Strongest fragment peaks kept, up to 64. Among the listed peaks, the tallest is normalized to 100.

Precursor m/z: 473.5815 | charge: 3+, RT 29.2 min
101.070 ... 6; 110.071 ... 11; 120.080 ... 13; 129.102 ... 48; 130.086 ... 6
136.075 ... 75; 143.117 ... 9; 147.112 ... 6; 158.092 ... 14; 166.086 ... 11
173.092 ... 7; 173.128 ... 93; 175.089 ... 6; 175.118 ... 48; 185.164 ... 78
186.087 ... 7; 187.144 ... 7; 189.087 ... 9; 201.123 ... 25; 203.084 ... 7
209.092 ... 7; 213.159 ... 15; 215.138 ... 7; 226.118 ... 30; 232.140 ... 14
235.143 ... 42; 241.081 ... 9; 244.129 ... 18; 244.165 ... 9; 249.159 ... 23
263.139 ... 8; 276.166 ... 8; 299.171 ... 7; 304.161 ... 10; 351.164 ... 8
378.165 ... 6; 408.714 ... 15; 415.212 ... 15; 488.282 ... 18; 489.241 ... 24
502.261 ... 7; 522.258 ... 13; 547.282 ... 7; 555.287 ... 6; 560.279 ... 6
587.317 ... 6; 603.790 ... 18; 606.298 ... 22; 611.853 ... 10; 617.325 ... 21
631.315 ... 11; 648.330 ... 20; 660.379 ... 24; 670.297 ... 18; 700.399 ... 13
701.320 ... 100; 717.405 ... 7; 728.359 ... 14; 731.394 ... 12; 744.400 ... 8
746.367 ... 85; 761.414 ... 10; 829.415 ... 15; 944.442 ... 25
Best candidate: none found
Precursor neutral mass: 1417.723 Da

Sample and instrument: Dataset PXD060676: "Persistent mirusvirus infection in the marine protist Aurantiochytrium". Sample conditions: organism: Aurantiochytrium limacinum; strain: ATCC MYA-1381. enzyme=trypsin. The peptide ions were fragmented by HCD; the mass spectrometer was Orbitrap Fusion Lumos.